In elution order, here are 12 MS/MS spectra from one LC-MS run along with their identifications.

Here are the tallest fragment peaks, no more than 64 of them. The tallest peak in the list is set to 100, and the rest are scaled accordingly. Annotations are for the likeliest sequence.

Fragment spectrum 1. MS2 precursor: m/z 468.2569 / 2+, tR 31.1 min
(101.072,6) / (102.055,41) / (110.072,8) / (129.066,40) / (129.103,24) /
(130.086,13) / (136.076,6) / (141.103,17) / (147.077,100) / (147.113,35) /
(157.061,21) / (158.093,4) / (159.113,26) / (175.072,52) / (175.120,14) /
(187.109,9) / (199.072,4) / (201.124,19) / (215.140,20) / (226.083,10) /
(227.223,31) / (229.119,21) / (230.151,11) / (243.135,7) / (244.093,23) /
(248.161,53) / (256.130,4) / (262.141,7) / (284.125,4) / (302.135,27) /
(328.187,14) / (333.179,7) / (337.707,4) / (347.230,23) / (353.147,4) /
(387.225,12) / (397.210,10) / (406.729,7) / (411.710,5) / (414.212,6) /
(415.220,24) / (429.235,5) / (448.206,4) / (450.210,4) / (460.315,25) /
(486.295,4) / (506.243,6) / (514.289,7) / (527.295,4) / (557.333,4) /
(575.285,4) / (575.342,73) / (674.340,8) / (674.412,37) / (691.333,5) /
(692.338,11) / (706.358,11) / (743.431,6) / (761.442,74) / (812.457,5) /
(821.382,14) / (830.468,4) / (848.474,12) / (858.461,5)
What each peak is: 129.103 is y1-H2O, 130.086 is y1-NH3, 147.077 is a2, 147.113 is y1, 157.061 is b2-H2O, 159.113 is internal SV-CO, 175.072 is b2, 187.109 is internal SV, 201.124 is internal VT, 229.119 is internal DL, 230.151 is y2-H2O, 244.093 is b3-H2O, 248.161 is y2, 284.125 is internal SVD-H2O, 302.135 is internal SVD, 328.187 is internal VDL, 337.707 is y6²⁺, 347.230 is y3, 415.220 is internal SVDL, 429.235 is internal DLVT, 460.315 is y4, 557.333 is y5-H2O, 575.342 is y5, 674.412 is y6, 743.431 is y7-H2O, 761.442 is y7, 830.468 is y8-H2O, 848.474 is y8
Match: SSSVDLVTK
Confidence: almost certain
Modified residues: none
Calculated mass: 934.4971 Da
Mass error: +2.3 ppm

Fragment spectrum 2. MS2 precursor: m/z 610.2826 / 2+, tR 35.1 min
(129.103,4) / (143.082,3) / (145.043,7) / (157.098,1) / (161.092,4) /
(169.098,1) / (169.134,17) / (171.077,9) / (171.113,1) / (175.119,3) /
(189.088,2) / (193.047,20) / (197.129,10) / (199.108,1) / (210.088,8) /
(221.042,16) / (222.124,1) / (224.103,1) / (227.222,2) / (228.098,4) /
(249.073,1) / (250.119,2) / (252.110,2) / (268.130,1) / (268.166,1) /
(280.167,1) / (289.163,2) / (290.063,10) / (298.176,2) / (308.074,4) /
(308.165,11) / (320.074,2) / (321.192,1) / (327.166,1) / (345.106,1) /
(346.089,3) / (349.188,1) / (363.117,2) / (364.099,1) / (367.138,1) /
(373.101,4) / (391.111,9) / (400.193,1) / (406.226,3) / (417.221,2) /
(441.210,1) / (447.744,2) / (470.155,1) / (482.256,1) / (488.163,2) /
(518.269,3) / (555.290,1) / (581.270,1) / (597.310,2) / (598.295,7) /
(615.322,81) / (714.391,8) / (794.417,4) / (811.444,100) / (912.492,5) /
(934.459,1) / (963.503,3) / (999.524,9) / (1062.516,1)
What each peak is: 161.092 is internal ST-CO, 169.134 is internal PV-CO, 171.077 is internal ST-H2O, 171.113 is internal TP-CO, 175.119 is y1, 189.088 is internal ST, 193.047 is a2, 197.129 is internal PV, 199.108 is internal TP, 221.042 is b2, 280.167 is internal TPV-H2O, 289.163 is y2, 290.063 is b3-H2O, 298.176 is internal TPV, 308.074 is b3, 308.165 is y5²⁺, 327.166 is internal PTQ, 349.188 is y6-NH3²⁺, 391.111 is b4-H2O, 400.193 is y3-NH3, 406.226 is y7²⁺, 417.221 is y3, 441.210 is internal PTQN, 447.744 is y8-H2O²⁺, 488.163 is b5-H2O, 518.269 is y4, 597.310 is y5-H2O, 598.295 is y5-NH3, 615.322 is y5, 714.391 is y6, 794.417 is y7-NH3, 811.444 is y7, 912.492 is y8, 999.524 is y9
Match: AC[+45.9877]STPVPTQNR
Confidence: highly likely

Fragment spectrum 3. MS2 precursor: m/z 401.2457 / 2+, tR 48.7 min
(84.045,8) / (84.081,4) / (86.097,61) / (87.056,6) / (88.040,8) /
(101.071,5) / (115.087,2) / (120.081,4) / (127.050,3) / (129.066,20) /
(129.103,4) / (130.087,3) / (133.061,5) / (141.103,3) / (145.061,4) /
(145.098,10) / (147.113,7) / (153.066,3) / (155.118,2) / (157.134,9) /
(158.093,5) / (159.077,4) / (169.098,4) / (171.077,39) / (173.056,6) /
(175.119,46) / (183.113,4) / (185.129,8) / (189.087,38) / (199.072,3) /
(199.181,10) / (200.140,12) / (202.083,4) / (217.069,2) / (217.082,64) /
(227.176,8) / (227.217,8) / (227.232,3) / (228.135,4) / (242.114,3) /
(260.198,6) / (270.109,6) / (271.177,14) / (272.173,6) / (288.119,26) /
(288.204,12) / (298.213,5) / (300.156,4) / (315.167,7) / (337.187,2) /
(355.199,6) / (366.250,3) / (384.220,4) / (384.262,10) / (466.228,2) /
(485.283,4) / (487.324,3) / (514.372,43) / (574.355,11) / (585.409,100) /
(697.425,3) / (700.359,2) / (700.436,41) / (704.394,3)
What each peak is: 86.097 is L/I immonium, 88.040 is D immonium, 157.134 is internal AI-CO, 158.093 is y1-NH3, 175.119 is y1, 185.129 is internal AI, 189.087 is a2, 199.072 is b2-H2O, 199.181 is internal IL-CO, 217.082 is b2, 227.176 is internal IL, 270.109 is b3-H2O, 271.177 is y2-NH3, 288.119 is b3, 288.204 is y2, 298.213 is internal AIL, 300.156 is internal DAI, 384.262 is y3-NH3, 514.372 is y4, 585.409 is y5, 700.436 is y6
Match: TDAILLR
Confidence: almost certain
Modified residues: none
Calculated mass: 800.4756 Da
Mass error: +1.6 ppm

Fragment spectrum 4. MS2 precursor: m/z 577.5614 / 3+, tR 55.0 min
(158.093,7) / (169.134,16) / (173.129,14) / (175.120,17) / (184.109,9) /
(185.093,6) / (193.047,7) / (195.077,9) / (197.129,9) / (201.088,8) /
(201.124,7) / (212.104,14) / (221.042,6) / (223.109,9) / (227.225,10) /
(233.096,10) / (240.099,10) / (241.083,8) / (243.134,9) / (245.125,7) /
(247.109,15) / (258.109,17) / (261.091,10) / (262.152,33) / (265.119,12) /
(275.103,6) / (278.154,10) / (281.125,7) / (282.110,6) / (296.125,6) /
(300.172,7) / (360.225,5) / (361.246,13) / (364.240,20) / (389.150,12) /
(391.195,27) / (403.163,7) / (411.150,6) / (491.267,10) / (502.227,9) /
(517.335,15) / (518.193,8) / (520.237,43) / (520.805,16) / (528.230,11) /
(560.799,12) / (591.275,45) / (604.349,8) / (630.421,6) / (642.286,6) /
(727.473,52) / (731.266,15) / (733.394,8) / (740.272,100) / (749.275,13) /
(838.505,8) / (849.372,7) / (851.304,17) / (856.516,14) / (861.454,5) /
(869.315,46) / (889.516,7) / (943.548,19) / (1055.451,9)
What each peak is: 158.093 is y1-NH3, 173.129 is internal SL-CO, 175.120 is y1, 193.047 is internal C[+45.9877]A-CO, 201.088 is internal AE, 201.124 is internal SL, 221.042 is internal C[+45.9877]A, 233.096 is a2, 240.099 is internal EQ-H2O, 243.134 is internal LE, 245.125 is y2-NH3, 258.109 is internal EQ, 261.091 is b2, 262.152 is y2, 389.150 is b3, 391.195 is y3, 502.227 is y4-H2O, 518.193 is b4, 520.237 is y4, 591.275 is y5, 731.266 is b7-H2O, 740.272 is y6, 749.275 is b7, 851.304 is y7-H2O, 869.315 is y7
Match: MEQESGSLEC[+45.9877]AEESR
Confidence: highly likely

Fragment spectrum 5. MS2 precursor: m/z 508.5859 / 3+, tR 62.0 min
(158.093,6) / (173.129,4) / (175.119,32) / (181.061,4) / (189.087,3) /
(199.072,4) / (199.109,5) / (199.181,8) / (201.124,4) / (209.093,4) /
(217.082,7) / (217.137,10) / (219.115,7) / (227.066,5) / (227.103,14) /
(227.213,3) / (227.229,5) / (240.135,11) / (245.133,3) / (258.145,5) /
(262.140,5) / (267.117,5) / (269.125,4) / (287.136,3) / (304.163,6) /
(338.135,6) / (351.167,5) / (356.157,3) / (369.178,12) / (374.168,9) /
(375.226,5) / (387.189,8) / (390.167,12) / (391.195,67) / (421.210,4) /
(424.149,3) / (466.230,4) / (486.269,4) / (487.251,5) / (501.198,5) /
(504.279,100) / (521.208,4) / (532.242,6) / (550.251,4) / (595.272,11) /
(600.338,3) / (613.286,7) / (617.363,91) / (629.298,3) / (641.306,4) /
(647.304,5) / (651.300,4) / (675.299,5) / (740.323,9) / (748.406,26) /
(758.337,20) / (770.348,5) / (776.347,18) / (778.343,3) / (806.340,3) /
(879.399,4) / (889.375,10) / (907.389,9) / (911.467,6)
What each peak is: 158.093 is y1-NH3, 173.129 is internal LS-CO, 175.119 is y1, 189.087 is internal SE-CO, 199.072 is internal SE-H2O, 199.109 is internal EP-CO, 201.124 is internal LS, 209.093 is internal EP-H2O, 217.082 is internal SE, 217.137 is internal ML-CO, 227.103 is internal EP, 240.135 is b2-H2O, 245.133 is internal ML, 258.145 is b2, 287.136 is y2-NH3, 304.163 is y2, 369.178 is b3-H2O, 374.168 is y3-NH3, 387.189 is b3, 390.167 is internal PEY, 391.195 is y3, 466.230 is b4-H2O, 486.269 is y4-H2O, 487.251 is y4-NH3, 504.279 is y4, 521.208 is internal PEYM, 595.272 is b5-H2O, 600.338 is y5-NH3, 613.286 is b5, 617.363 is y5, 748.406 is y6, 758.337 is b6-H2O, 776.347 is b6, 879.399 is a7, 889.375 is b7-H2O, 907.389 is b7, 911.467 is y7
Match: EKEPEYMLLSER
Confidence: almost certain
Modified residues: none
Calculated mass: 1522.7337 Da
Mass error: +1.4 ppm

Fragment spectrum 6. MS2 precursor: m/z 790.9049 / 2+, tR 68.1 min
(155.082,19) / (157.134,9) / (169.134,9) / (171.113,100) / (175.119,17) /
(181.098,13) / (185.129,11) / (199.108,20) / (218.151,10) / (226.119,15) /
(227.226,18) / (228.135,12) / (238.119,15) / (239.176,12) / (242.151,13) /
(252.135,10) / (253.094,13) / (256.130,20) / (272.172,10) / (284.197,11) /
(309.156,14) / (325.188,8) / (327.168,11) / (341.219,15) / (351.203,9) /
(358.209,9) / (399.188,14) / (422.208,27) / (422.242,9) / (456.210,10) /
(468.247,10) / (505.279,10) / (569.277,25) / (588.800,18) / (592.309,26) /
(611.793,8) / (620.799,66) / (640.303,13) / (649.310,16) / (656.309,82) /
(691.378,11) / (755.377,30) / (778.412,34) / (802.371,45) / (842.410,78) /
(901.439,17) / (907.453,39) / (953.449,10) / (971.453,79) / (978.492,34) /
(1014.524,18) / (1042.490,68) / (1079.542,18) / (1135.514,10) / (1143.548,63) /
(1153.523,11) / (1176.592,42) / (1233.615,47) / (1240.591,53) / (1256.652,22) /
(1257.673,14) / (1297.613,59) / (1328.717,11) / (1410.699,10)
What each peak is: 155.082 is internal GP, 157.134 is internal AL-CO, 171.113 is b2, 181.098 is internal PT-H2O, 185.129 is internal AL, 199.108 is internal PT, 218.151 is y2, 238.119 is internal GPT-H2O, 242.151 is internal ALG, 256.130 is internal GPT, 284.197 is b3, 327.168 is internal GPTA, 341.219 is b4, 358.209 is y4-CH4SO, 399.188 is internal PTAE, 422.208 is y4, 505.279 is y5-CH4SO, 569.277 is y5, 588.800 is y12-CH4SO²⁺, 592.309 is y6-CH4SO, 611.793 is y12-H2O²⁺, 620.799 is y12²⁺, 640.303 is y13-H2O²⁺, 649.310 is y13²⁺, 656.309 is y6, 691.378 is y7-CH4SO, 755.377 is y7, 778.412 is y8-CH4SO, 842.410 is y8, 907.453 is y9-CH4SO, 953.449 is y9-H2O, 971.453 is y9, 978.492 is y10-CH4SO, 1042.490 is y10, 1079.542 is y11-CH4SO, 1143.548 is y11, 1176.592 is y12-CH4SO, 1233.615 is y13-CH4SO, 1240.591 is y12, 1297.613 is y13, 1410.699 is y14
Match: VALGPTAESVSFGM[Oxidation]AK
Confidence: almost certain
Modified residues: oxidation on M14
Calculated mass: 1579.7916 Da
Mass error: +2.3 ppm

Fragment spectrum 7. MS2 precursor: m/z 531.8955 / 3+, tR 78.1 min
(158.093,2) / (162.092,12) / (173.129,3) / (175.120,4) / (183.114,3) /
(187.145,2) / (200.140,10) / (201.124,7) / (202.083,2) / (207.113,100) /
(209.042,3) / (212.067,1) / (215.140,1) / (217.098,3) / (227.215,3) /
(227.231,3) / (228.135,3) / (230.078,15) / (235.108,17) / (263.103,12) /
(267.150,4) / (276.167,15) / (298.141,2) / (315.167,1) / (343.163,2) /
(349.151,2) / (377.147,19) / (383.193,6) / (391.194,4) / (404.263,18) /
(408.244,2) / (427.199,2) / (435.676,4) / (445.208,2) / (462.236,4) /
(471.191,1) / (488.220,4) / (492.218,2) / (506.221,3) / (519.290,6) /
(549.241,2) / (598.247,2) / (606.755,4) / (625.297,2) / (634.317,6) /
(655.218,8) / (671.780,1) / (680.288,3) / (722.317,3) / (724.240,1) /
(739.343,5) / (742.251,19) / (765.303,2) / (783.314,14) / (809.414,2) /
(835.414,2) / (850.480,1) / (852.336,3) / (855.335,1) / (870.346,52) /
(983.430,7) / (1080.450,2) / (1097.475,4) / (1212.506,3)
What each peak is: 173.129 is internal IS-CO, 183.114 is internal IS-H2O, 200.140 is internal NI-CO, 201.124 is internal IS, 202.083 is internal DN-CO, 207.113 is a2, 217.098 is b2-H2O, 228.135 is internal NI, 230.078 is internal DN, 235.108 is b2, 263.103 is internal FD, 315.167 is internal NIS, 343.163 is internal DNI, 377.147 is internal FDN, 404.263 is y3, 435.676 is y7²⁺, 492.218 is y8²⁺, 519.290 is y4, 549.241 is y9²⁺, 606.755 is y10²⁺, 634.317 is y5, 671.780 is y11-NH3²⁺, 680.288 is y11²⁺, 765.303 is y6-H2O, 783.314 is y6, 852.336 is y7-H2O, 870.346 is y7, 983.430 is y8, 1080.450 is y9-NH3, 1097.475 is y9, 1212.506 is y10
Match: SFFDNISC[+45.9877]DDTRK
Confidence: highly likely

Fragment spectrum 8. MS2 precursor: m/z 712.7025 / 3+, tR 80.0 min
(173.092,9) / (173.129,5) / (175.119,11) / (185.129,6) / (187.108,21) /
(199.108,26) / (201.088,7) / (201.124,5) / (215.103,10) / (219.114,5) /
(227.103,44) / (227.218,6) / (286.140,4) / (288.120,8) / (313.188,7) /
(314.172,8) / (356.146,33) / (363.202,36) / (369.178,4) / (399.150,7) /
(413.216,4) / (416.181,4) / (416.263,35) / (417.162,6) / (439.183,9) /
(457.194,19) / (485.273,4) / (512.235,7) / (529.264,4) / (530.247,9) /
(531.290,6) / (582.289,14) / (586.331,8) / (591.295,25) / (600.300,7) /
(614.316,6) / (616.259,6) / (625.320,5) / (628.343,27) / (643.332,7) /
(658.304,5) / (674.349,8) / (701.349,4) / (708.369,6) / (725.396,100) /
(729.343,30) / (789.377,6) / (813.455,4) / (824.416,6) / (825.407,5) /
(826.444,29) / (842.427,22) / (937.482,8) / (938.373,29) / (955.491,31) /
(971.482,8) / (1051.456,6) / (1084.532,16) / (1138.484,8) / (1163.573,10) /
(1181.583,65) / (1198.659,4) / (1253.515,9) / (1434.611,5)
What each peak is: 173.092 is internal EA-CO, 175.119 is y1, 185.129 is b2, 199.108 is internal TP, 201.088 is internal EA, 227.103 is internal PE, 288.120 is internal SEA, 313.188 is b3, 314.172 is internal AEL, 356.146 is internal PEE, 363.202 is y7²⁺, 416.181 is internal AQSE, 416.263 is y4, 417.162 is internal SEAE, 457.194 is internal PEET, 512.235 is b5-NH3, 529.264 is b5, 531.290 is y5, 582.289 is b6-H2O, 591.295 is y11²⁺, 600.300 is b6, 628.343 is y6, 701.349 is a7, 708.369 is y7-NH3, 725.396 is y7, 729.343 is b7, 824.416 is b8-H2O, 825.407 is b8-NH3, 826.444 is y8, 842.427 is b8, 1084.532 is y10
Match: IAQSEAELIPEETPPDAGLR
Confidence: almost certain
Modified residues: none
Calculated mass: 2135.0746 Da
Mass error: +5.2 ppm

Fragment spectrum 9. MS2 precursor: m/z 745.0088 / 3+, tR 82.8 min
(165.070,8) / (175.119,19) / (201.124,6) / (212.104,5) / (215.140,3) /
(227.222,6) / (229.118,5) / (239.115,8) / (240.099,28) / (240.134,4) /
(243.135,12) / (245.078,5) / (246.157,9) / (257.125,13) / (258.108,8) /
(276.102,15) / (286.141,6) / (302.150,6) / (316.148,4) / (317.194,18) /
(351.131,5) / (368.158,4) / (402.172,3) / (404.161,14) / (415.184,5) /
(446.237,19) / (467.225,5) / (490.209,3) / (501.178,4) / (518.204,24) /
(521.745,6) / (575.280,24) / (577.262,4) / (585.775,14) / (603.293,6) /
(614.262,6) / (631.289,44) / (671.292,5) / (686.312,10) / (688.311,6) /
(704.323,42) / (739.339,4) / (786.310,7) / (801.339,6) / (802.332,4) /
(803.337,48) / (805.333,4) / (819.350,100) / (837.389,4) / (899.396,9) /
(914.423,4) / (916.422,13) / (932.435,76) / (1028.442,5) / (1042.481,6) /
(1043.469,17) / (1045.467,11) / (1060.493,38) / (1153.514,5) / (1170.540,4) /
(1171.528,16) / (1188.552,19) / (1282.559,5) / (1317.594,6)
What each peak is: 175.119 is y1, 201.124 is internal DL-CO, 212.104 is b2-CH4SO, 215.140 is internal LE-CO, 229.118 is internal DL, 240.099 is internal EQ-H2O, 243.135 is internal LE, 245.078 is internal DE, 246.157 is y2, 257.125 is internal QQ, 258.108 is internal EQ, 276.102 is b2, 286.141 is internal IGD, 317.194 is y3, 404.161 is b3, 415.184 is internal GDLE, 446.237 is y4, 490.209 is a4, 501.178 is b4-NH3, 518.204 is b4, 521.745 is y9-H2O²⁺, 575.280 is y5, 585.775 is y10-H2O²⁺, 603.293 is a5, 614.262 is b5-NH3, 631.289 is b5, 686.312 is y6-H2O, 688.311 is b6, 704.323 is y6, 739.339 is p-NH3³⁺, 786.310 is b7-NH3, 801.339 is y7-H2O, 803.337 is b7, 819.350 is y7, 899.396 is b8-NH3, 914.423 is y8-H2O, 916.422 is b8, 932.435 is y8, 1028.442 is b9-NH3, 1042.481 is y9-H2O, 1045.467 is b9, 1060.493 is y9, 1170.540 is y10-H2O, 1171.528 is y10-NH3, 1188.552 is y10, 1317.594 is y11
Match: M[Oxidation]QQNIGDLEQQLDEEEAAR
Confidence: almost certain
Modified residues: oxidation on M1
Calculated mass: 2231.9965 Da
Mass error: +3.6 ppm

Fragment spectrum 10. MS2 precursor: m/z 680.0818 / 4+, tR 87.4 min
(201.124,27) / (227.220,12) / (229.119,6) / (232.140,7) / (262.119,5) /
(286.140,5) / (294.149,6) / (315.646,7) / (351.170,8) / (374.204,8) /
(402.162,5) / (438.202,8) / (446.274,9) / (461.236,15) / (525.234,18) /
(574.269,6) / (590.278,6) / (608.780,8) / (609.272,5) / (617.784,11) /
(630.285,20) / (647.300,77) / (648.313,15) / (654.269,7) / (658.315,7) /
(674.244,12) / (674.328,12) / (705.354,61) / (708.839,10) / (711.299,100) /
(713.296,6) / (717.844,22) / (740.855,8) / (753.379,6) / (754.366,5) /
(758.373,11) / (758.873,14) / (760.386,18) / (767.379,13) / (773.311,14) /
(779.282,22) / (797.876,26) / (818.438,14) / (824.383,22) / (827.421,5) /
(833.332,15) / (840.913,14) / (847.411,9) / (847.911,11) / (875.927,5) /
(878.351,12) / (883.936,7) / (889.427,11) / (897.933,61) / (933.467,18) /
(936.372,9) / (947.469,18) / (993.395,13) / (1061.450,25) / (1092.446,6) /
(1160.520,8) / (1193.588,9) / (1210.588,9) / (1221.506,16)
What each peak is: 201.124 is b2, 262.119 is internal FN, 294.149 is y2, 351.170 is y3, 374.204 is y4-CH4SO, 402.162 is internal SAEN, 438.202 is y4, 461.236 is y5-CH4SO, 525.234 is y5, 590.278 is y6-CH4SO, 647.300 is y7-CH4SO, 674.328 is b12²⁺, 708.839 is b13-H2O²⁺, 711.299 is y7, 717.844 is b13²⁺, 754.366 is y14²⁺, 758.373 is b14-H2O²⁺, 758.873 is b14-H2O²⁺ iso1, 760.386 is y8-CH4SO, 767.379 is b14²⁺, 824.383 is y8, 840.913 is b15²⁺, 889.427 is b16-NH3²⁺, 897.933 is b16²⁺, 947.469 is b17²⁺, 1210.588 is b11
Match: SISAENPFHNIHSVFNVIGESSGM[Oxidation]K
Confidence: almost certain
Modified residues: oxidation on M24
Calculated mass: 2716.2915 Da
Mass error: +2.4 ppm

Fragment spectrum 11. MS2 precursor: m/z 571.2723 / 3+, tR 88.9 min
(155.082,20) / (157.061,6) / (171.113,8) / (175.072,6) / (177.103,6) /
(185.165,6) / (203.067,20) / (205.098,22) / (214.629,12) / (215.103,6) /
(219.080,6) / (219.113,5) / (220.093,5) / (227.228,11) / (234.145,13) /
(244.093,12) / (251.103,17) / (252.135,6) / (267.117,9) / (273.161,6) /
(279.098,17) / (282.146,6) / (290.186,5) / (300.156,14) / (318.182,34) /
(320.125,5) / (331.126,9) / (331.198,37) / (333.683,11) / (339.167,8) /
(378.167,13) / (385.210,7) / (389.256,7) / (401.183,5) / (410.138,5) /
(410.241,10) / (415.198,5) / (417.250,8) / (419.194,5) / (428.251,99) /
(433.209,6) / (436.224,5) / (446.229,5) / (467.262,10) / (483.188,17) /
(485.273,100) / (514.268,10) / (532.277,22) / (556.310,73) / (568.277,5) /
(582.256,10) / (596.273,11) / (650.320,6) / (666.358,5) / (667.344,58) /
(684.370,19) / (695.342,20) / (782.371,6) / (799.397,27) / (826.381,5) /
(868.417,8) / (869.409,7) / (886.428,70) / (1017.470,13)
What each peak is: 155.082 is internal GP, 171.113 is internal GI, 175.072 is internal SD-CO, 177.103 is a2, 203.067 is internal SD, 205.098 is b2, 214.629 is y4²⁺, 215.103 is internal VD, 219.080 is internal MS, 234.145 is y2, 244.093 is internal DQ, 251.103 is internal DY-CO, 252.135 is internal GPP, 279.098 is internal DY, 282.146 is internal PPS, 290.186 is a3, 318.182 is b3, 331.126 is internal SDQ, 331.198 is y3, 333.683 is y7-H2O²⁺, 339.167 is internal GPPS, 378.167 is internal VDY, 385.210 is internal GIVD, 389.256 is a4, 410.138 is internal DYM, 410.241 is y4-H2O, 417.250 is b4, 428.251 is y4, 467.262 is y5-H2O, 485.273 is y5, 514.268 is b5-H2O, 532.277 is b5, 556.310 is y6, 582.256 is y11-NH3²⁺, 666.358 is y7-H2O, 667.344 is y7-NH3, 684.370 is y7, 695.342 is b6, 782.371 is y8-NH3, 799.397 is y8, 826.381 is b7, 868.417 is y9-H2O, 869.409 is y9-NH3, 886.428 is y9, 1017.470 is y10
Match: FGIVDYMSDQAGPPSK
Confidence: almost certain
Modified residues: none
Calculated mass: 1710.7923 Da
Mass error: +1.6 ppm

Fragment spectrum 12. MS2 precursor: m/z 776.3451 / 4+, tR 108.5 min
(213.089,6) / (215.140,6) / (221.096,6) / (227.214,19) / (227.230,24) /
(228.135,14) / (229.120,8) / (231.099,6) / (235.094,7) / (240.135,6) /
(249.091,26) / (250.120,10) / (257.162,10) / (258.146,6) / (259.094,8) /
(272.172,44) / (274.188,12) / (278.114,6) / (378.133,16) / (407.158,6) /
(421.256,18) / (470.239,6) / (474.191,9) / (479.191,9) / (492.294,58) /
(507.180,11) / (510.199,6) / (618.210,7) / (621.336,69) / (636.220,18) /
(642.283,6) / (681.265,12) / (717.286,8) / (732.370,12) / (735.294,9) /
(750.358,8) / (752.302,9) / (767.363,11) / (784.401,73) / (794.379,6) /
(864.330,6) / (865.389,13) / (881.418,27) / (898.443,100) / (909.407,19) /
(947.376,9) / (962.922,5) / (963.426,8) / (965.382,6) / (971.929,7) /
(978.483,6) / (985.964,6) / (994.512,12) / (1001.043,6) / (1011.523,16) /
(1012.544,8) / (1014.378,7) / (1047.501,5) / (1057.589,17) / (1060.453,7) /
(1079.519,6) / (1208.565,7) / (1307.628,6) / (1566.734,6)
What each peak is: 213.089 is internal TE-H2O, 215.140 is internal TL, 221.096 is a2, 228.135 is internal IN, 229.120 is internal EV, 231.099 is internal TE, 249.091 is b2, 250.120 is internal NY-CO, 257.162 is y2-NH3, 259.094 is internal EE, 274.188 is y2, 278.114 is internal NY, 378.133 is b3, 407.158 is internal NYE, 421.256 is y3, 492.294 is y4, 507.180 is b4, 618.210 is b5-H2O, 621.336 is y5, 636.220 is b5, 735.294 is b6, 784.401 is y6, 864.330 is b7, 881.418 is y7-NH3, 898.443 is y7, 947.376 is b8-H2O, 962.922 is b18-H2O²⁺, 963.426 is b18-H2O²⁺ iso1, 965.382 is b8, 971.929 is b18²⁺, 994.512 is y8-NH3, 1011.523 is y8, 1060.453 is b9-H2O
Match: M[+15.9949]TEEEVETLLAGHEDANGC[+45.9877]INYEAFVR
Confidence: highly likely

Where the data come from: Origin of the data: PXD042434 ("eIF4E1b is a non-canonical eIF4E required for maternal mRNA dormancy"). organism=Danio rerio. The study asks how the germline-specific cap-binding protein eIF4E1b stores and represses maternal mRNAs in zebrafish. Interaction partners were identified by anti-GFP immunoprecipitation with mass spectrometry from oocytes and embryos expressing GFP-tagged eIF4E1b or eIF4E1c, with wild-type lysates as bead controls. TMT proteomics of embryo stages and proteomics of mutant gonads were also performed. Proteins were proteolysed with trypsin. Fragmentation: HCD.